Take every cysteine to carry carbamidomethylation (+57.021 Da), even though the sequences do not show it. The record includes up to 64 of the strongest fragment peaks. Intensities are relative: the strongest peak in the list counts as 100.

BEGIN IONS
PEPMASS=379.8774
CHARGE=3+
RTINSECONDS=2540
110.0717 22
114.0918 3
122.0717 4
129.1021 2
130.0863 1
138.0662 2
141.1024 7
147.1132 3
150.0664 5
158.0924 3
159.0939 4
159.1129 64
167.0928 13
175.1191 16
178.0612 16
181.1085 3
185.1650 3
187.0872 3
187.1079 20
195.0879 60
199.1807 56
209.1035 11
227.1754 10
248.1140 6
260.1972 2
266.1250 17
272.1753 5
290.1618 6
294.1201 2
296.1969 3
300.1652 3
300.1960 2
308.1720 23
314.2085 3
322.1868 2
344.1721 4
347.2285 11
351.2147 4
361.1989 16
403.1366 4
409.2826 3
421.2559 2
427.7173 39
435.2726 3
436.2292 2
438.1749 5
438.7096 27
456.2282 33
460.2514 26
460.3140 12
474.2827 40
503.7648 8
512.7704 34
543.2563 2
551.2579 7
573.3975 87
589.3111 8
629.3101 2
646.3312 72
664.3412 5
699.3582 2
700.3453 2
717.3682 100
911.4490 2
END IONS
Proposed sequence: LLGHAGDLWR
ID confidence: 99%
Mods: none; Elemental formula: C52H80N16O13; Theoretical neutral mass: 1136.6091 Da; Backbone bonds with an ion: 9 of 9; Protein: Organic anion transporter 7 (SLC22A9, Q8IVM8); Protein positions: 6-15; Species: Homo sapiens
Labelled peaks: 110.0717 = immonium H, 158.0924 = y1-NH3+, 159.0939 = immonium W, 167.0928 = int(GH-CO), 175.1191 = y1+, 181.1085 = int(HA-CO), 195.0879 = int(GH), 199.1807 = a2+, 209.1035 = int(HA), 227.1754 = b2+, 266.1250 = int(GHA), 308.1720 = int(LGH), 344.1721 = y2-NH3+, 361.1989 = y2+, 421.2559 = b4+, 427.7173 = y7++, 456.2282 = y8++, 474.2827 = y3+, 503.7648 = y9-H2O++, 512.7704 = y9++, 589.3111 = y4+, 629.3101 = y5-NH3+, 646.3312 = y5+, 664.3412 = b7+, 699.3582 = y6-H2O+, 700.3453 = y6-NH3+, 717.3682 = y6+, 911.4490 = y8+

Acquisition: The sample under study is from Homo sapiens. The fragments were produced by HCD.